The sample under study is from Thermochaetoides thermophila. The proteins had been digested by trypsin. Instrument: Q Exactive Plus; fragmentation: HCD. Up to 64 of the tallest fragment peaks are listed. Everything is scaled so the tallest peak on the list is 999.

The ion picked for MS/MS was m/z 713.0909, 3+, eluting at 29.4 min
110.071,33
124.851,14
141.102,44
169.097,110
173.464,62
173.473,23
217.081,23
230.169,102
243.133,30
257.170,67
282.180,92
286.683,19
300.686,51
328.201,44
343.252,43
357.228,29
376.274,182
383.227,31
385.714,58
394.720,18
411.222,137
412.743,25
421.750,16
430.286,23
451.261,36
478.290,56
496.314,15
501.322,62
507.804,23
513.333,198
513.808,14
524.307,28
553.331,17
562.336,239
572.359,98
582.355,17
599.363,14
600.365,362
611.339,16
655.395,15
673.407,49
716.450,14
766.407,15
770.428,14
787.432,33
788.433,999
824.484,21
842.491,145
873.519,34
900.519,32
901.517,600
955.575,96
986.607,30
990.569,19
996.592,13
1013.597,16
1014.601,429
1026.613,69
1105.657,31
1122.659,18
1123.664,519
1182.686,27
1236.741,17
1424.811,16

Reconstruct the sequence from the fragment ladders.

Precursor (3+) at m/z 713.0909: neutral mass 2136.251 Da.

y ladder as read from the C-terminus, with water plus a proton (19.018) as the base:
y1 376.274: +357.256 = K(+229.16)
y2 513.333: +137.059 = H
y3 600.365: +87.032 = S
y5 842.491: +242.126 = perhaps E + L/I (order unknown)
y6 955.575: +113.084 = L/I
y7 1026.613: +71.038 = A
y8 1123.664: +97.051 = P
y9 1236.741: +113.077 = L/I
Last y ion to MH+: 900.52 = residues not identified by this step

In the b series, reading runs from the N-terminus and begins at a proton (1.007):
b1 343.252: +342.245 = L/I with the terminal +229.16
b2 430.286: +87.034 = S
b3 501.322: +71.036 = A
b4 572.359: +71.037 = A
b5 673.407: +101.048 = T
b6 788.433: +115.026 = D
b7 901.517: +113.084 = L/I
b8 1014.601: +113.084 = L/I
b10 1182.686: +168.085 = perhaps A + P (order unknown)
b12 1424.811: +242.125 = perhaps E + L/I (order unknown)

Given the precursor mass, the b ion at 1424.811 and the y ion at 842.491 break bonds that are 129.04 apart: E
Given the precursor mass, the b ion at 1424.811 and the y ion at 600.365 break bonds that are 113.09 apart: L/I

Calculated mass 2136.256 Da; matched peptide [+229.1629]-ISAATDIIPALEISHK[+229.1629]. The mass differences alone cannot distinguish L from I.

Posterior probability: 99%
What each peak is:
- 110.071: imm(H)
- 141.102: int. PA-CO
- 169.097: int. PA
- 217.081: int. TD
- 230.169: tag ion
- 243.133: int. LE
- 257.170: y_2^2+
- 282.180: int. IPA
- 300.686: y_3^2+
- 343.252: b_1
- 357.228: y_4^2+
- 376.274: y_1
- 411.222: int. PALE
- 412.743: y_5-H2O^2+
- 421.750: y_5^2+
- 430.286: b_2
- 478.290: y_6^2+
- 501.322: b_3
- 513.333: y_2
- 513.808: y_7^2+
- 524.307: int. PALEI
- 553.331: y_8-H2O^2+
- 562.336: y_8^2+
- 572.359: b_4
- 582.355: y_3-H2O
- 600.365: y_3
- 611.339: int. PALEIS
- 655.395: b_5-H2O
- 673.407: b_5
- 770.428: b_6-H2O
- 788.433: b_6
- 824.484: y_5-H2O
- 842.491: y_5
- 873.519: a_7
- 901.517: b_7
- 955.575: y_6
- 986.607: a_8
- 996.592: b_8-H2O
- 1014.601: b_8
- 1026.613: y_7
- 1105.657: y_8-H2O
- 1123.664: y_8
- 1182.686: b_10
- 1236.741: y_9
- 1424.811: b_12